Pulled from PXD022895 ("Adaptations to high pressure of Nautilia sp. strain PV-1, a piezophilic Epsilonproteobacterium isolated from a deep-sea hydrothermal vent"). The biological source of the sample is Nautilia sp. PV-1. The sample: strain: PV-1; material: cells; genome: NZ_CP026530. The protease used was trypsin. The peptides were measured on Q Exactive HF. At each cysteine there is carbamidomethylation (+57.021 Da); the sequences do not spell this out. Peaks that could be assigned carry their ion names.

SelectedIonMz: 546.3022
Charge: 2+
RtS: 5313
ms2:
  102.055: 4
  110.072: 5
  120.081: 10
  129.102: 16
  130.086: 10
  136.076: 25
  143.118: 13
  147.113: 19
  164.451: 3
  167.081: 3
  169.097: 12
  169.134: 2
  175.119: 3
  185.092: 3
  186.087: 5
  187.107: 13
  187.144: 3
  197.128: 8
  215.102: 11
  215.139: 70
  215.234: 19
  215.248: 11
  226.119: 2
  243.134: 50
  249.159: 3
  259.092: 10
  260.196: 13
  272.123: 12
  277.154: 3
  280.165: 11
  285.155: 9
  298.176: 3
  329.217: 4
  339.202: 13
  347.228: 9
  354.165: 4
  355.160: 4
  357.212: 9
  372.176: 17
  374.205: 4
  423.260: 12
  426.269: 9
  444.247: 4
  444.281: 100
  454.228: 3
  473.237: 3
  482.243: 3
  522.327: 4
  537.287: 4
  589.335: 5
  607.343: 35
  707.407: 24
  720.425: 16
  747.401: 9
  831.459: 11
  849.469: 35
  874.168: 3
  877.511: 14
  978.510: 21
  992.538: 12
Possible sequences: unidentified
Measured neutral mass: 1090.590 Da